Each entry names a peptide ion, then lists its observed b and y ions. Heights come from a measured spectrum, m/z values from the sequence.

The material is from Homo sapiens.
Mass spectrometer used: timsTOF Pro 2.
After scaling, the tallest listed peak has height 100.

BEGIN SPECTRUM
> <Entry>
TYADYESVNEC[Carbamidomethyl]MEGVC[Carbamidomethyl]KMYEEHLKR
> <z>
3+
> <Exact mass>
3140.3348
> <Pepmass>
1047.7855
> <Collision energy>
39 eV
265.118|100 (b2+)
303.214|14 (y2+)
451.182|87 (b4+)
614.246|35 (b5+)
617.324|70 (y9++)
743.288|61 (b6+)
775.384|30 (y12++)
830.320|14 (b7+)
985.441|14 (y15++)
1106.984|14 (y17++)
1172.474|30 (b10+)
1200.034|45 (y19++)
1264.555|45 (y20++)
1403.601|33 (y22++)
1439.119|19 (y23++)
END SPECTRUM

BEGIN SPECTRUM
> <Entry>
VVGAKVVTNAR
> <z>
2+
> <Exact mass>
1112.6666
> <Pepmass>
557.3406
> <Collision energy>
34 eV
199.144|21 (b2+)
246.156|22 (y2+)
256.166|35 (b3+)
327.203|17 (b4+)
360.199|5 (y3+)
455.298|28 (b5+)
461.247|34 (y4+)
554.366|19 (b6+)
560.315|49 (y5+)
653.434|23 (b7+)
659.383|100 (y6+)
787.478|12 (y7+)
915.537|53 (y9+)
1014.605|23 (y10+)
END SPECTRUM

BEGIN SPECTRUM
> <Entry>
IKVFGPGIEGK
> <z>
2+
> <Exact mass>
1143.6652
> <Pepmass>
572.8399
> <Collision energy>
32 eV
204.134|86 (y2+)
242.186|67 (b2+)
333.177|10 (y3+)
341.255|39 (b3+)
446.261|24 (y4+)
503.282|12 (y5+)
600.335|64 (y6+)
657.357|100 (y7+)
699.419|23 (b7+)
804.425|58 (y8+)
812.503|10 (b8+)
903.493|64 (y9+)
END SPECTRUM

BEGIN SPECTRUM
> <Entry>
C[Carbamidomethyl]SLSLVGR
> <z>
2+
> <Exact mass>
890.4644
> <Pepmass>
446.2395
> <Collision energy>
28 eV
232.140|17 (y2+)
248.070|12 (b2+)
331.209|47 (y3+)
361.154|29 (b3+)
444.293|26 (y4+)
531.325|100 (y5+)
644.409|94 (y6+)
731.441|44 (y7+)
END SPECTRUM

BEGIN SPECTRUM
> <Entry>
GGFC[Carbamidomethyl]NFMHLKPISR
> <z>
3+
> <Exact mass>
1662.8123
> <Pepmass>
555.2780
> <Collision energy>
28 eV
262.119|15 (b3+)
422.149|16 (b4+)
425.767|16 (y7++)
472.288|54 (y4+)
491.287|100 (y8++)
564.821|44 (y9++)
600.383|26 (y5+)
621.842|71 (y10++)
683.261|10 (b6+)
701.842|39 (b12++)
701.858|33 (y11++)
713.467|43 (y6+)
775.392|15 (y12++)
850.526|18 (y7+)
981.566|8 (y8+)
1064.444|18 (b9+)
1128.635|15 (y9+)
END SPECTRUM

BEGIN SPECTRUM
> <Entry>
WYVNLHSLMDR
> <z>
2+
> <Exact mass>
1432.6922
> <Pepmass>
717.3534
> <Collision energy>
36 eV
290.146|65 (y2+)
350.150|89 (b2+)
421.186|100 (y3+)
449.218|25 (b3+)
534.270|31 (y4+)
563.261|26 (b4+)
621.302|12 (y5+)
676.345|26 (b5+)
758.361|80 (y6+)
813.404|28 (b6+)
871.445|12 (y7+)
900.436|15 (b7+)
985.488|88 (y8+)
1013.520|14 (b8+)
1084.557|56 (y9+)
1259.588|25 (b10+)
END SPECTRUM

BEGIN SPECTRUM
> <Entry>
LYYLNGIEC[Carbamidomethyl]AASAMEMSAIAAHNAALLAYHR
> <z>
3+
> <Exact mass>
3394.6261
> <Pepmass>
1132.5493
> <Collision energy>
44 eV
440.218|32 (b3+)
553.302|100 (b4+)
667.345|37 (b5+)
724.366|40 (b6+)
837.451|37 (b7+)
1064.525|63 (y20++)
1100.043|17 (y21++)
1135.562|17 (y22++)
1215.577|42 (y23++)
1280.099|20 (y24++)
1336.641|15 (y25++)
1422.173|37 (y27++)
1478.715|17 (y28++)
1578.850|18 (y15+)
END SPECTRUM

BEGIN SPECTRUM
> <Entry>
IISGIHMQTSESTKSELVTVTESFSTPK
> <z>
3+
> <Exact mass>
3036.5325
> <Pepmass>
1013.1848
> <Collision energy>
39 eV
244.166|100 (y2+)
432.245|54 (y4+)
498.256|31 (y9++)
579.314|42 (y5+)
621.372|14 (b6+)
666.346|28 (y6+)
795.388|31 (y7+)
800.904|62 (b15++)
880.471|66 (b8+)
896.436|46 (y8+)
921.967|63 (b17++)
971.501|15 (b18++)
985.502|100 (y18++)
995.504|63 (y9+)
1022.025|62 (b19++)
1071.559|34 (b20++)
1096.552|15 (y10+)
1143.571|15 (y21++)
1186.604|32 (b22++)
1195.620|32 (y11+)
1277.621|56 (y23++)
1284.625|31 (b12+)
1347.171|56 (b25++)
1385.673|28 (b13+)
1397.694|31 (b26++)
1524.779|14 (y14+)
END SPECTRUM

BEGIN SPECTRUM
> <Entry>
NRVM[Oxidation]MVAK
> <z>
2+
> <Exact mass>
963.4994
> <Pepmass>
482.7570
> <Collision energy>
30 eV
271.151|15 (b2+)
317.218|46 (y3+)
370.220|100 (b3+)
517.255|94 (b4+)
648.296|69 (b5+)
747.364|46 (b6+)
END SPECTRUM

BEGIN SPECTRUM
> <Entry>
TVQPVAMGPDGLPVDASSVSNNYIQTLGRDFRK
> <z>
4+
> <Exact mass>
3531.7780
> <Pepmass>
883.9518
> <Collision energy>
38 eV
329.182|100 (b3+)
389.720|76 (y6++)
426.235|11 (b4+)
446.262|61 (y7++)
450.282|66 (y3+)
525.303|48 (b5+)
565.309|44 (y4+)
596.340|45 (b6+)
698.888|29 (y11++)
727.381|27 (b7+)
784.402|70 (b8+)
856.447|64 (y14++)
881.455|49 (b9+)
905.982|53 (y15++)
949.498|55 (y16++)
993.014|12 (y17++)
1028.532|27 (y18++)
1053.503|30 (b11+)
1086.046|61 (y19++)
1135.580|25 (y20++)
1166.587|29 (b12+)
1184.106|44 (y21++)
1269.159|37 (y23++)
1375.199|26 (y25++)
1469.230|45 (y27++)
1504.748|43 (y28++)
END SPECTRUM

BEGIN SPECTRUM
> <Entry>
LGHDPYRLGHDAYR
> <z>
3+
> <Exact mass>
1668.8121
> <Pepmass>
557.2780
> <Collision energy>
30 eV
308.172|4 (b3+)
359.667|28 (y6++)
409.219|23 (y3+)
420.212|24 (b7++)
423.199|31 (b4+)
494.260|19 (y8++)
505.264|22 (b9++)
520.251|29 (b5+)
524.246|22 (y4+)
575.791|21 (y9++)
624.318|100 (y10++)
661.305|10 (y5+)
681.831|25 (y11++)
718.327|18 (y6+)
750.361|16 (y12++)
778.871|21 (y13++)
831.411|22 (y7+)
839.416|22 (b7+)
END SPECTRUM

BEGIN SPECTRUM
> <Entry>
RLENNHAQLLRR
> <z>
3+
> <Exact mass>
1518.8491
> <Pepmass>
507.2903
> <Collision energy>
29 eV
257.143|50 (b4++)
331.220|12 (y2+)
343.227|21 (y5++)
382.694|49 (b6++)
418.212|39 (b7++)
444.304|37 (y3+)
482.241|41 (b8++)
513.278|70 (b4+)
557.388|36 (y4+)
561.318|38 (y9++)
595.325|56 (b10++)
625.839|61 (y10++)
627.321|100 (b5+)
673.376|58 (b11++)
682.381|45 (y11++)
685.447|10 (y5+)
756.484|40 (y6+)
764.380|10 (b6+)
1076.560|10 (b9+)
1189.644|21 (b10+)
END SPECTRUM

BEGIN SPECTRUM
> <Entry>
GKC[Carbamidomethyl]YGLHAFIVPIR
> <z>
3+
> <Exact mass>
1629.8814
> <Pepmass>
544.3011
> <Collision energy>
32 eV
288.203|40 (y2+)
346.154|61 (b3+)
385.256|100 (y3+)
597.408|14 (y5+)
679.323|29 (b6+)
723.390|44 (y12++)
744.477|14 (y6+)
815.514|31 (y7+)
952.573|58 (y8+)
1034.488|88 (b9+)
END SPECTRUM

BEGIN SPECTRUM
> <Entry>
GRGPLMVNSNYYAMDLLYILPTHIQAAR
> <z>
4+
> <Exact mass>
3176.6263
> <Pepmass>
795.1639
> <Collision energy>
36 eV
413.224|48 (b8++)
445.252|17 (y4+)
447.251|45 (y8++)
503.793|81 (y9++)
558.336|57 (y5+)
560.335|21 (y10++)
595.293|100 (b11++)
612.329|86 (b6+)
641.867|91 (y11++)
676.824|17 (b12++)
695.395|17 (y6+)
698.409|40 (y12++)
712.343|40 (b13++)
812.464|72 (y14++)
835.377|40 (b15++)
893.495|67 (y8+)
912.472|86 (b9+)
913.503|36 (y16++)
948.461|52 (b17++)
995.035|71 (y17++)
1006.579|81 (y9+)
1026.515|17 (b10+)
1119.663|84 (y10+)
1133.588|59 (y19++)
1282.727|74 (y11+)
1395.811|19 (y12+)
END SPECTRUM